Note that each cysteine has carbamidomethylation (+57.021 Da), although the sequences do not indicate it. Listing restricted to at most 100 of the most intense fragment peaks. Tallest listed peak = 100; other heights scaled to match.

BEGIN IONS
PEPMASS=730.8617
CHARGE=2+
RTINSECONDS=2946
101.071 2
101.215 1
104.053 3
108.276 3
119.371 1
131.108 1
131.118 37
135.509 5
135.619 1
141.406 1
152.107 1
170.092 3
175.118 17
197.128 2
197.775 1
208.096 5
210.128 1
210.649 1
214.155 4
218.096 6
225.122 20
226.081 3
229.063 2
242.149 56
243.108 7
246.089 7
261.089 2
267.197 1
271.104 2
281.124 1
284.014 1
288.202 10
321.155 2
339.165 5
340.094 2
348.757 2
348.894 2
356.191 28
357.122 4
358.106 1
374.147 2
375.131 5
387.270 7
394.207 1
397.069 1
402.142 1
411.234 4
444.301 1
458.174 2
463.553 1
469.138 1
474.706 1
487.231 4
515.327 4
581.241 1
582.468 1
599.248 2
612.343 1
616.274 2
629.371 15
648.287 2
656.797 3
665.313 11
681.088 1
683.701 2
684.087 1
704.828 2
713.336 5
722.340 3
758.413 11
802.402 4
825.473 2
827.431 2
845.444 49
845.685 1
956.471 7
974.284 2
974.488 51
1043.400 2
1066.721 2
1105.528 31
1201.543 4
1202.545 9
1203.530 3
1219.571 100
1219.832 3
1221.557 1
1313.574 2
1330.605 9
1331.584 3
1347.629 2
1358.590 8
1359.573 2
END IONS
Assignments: 175.118 = y1 +R, 288.202 = y2 +L, 387.270 = y3 +V, 515.327 = y4 +Q, 629.371 = y5 +N, 758.413 = y6 +E, 845.444 = y7 +S, 974.488 = y8 +E, 1105.528 = y9 +M, 1219.571 = y10 +N, 1347.629 = y11 +Q, 242.149 = b2 +LQ, 356.191 = b3 +N, 487.231 = b4 +M, 616.274 = b5 +E, 612.343 = y5-NH3, 827.431 = y7-H2O, 956.471 = y8-H2O, 1202.545 = y10-NH3, 1330.605 = y11-NH3, 665.313 = y11-H2O++, 225.122 = b2-NH3, 339.165 = b3-NH3, 599.248 = b5-NH3, 214.155 = a2, 722.340 = parent-NH3++, 218.096 = NM-CO internal, 243.108 = QN internal, 246.089 = NM internal, 261.089 = ME internal, 357.122 = NME-H2O internal, 374.147 = QNM internal, 375.131 = NME internal, 101.071 = Imm-Q, 104.053 = Imm-M
Candidate sequences:
1. LQNMESENQVLR: 99%
Elemental formula: C59H101N19O22S | Calculated monoisotopic mass: 1459.7089 Da | Precursor mass error: -0.1 ppm | Residues whose order the peaks leave open: none

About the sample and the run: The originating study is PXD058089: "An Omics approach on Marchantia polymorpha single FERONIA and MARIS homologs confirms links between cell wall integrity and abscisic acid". Organism of origin: Marchantia polymorpha. Experimental condition: run type: fraction series; material: thallus with rhizoids; pooled conditions: Tak-1, Tak-2, Mpfer-1, Mpmri-1; extract: strong cation exchange fractionation; fraction: SCX fraction 5. Digestion: trypsin. The fragmentation method was HCD, and the measurements were made on Q Exactive Plus.